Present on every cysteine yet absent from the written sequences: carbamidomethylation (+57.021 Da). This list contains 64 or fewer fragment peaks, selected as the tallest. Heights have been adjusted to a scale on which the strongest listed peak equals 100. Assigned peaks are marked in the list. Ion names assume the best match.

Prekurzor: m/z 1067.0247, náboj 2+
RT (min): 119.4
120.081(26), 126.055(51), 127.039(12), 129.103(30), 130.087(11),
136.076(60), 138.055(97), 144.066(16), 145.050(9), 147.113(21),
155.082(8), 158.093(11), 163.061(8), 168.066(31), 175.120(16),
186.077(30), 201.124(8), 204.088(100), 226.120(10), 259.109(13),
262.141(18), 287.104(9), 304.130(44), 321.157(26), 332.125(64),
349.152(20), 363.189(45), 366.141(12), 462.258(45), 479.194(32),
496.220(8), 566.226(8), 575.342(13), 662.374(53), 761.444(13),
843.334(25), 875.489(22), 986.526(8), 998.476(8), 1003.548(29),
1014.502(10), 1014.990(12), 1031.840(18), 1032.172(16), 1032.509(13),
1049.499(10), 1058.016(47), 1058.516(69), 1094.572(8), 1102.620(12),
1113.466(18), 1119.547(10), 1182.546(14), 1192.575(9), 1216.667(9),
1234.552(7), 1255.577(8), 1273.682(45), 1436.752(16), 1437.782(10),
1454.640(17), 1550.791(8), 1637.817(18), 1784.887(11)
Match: unidentified

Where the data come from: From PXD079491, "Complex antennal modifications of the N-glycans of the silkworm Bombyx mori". Taxonomy: Bombyx mori. Recorded for this sample: extract: HILIC glycopeptide enrichment, trypsin in-solution digest. Digested with trypsin. Spectra from Q Exactive HF, fragmentation method HCD.